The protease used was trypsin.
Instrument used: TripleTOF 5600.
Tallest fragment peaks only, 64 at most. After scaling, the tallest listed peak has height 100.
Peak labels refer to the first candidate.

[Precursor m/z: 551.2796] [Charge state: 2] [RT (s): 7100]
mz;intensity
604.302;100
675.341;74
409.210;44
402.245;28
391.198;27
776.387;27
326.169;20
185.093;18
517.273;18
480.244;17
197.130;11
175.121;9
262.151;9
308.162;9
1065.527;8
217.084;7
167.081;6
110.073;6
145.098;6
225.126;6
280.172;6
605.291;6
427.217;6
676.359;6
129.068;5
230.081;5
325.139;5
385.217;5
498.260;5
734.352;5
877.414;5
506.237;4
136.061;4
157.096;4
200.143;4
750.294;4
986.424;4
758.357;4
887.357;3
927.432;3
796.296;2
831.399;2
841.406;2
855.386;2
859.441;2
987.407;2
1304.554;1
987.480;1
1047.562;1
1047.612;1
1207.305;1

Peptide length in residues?
Residue count: 10.

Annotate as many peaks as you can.
y1 +R	175.121
y3 +NL	402.245
y4 +D	517.273
y5 +S	604.302
y6 +A	675.341
y7 +T	776.387
b2 +[-17.0265]-QI	225.126
b3 +T	326.169
b4 +T	427.217
b5 +A	498.260
b9	927.432
y3-NH3	385.217
b3-H2O	308.162
b4-H2O	409.210
b5-H2O	480.244
a2	197.130

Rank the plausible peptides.
[-17.0265]-QITTASDNLR
Conf.: very strong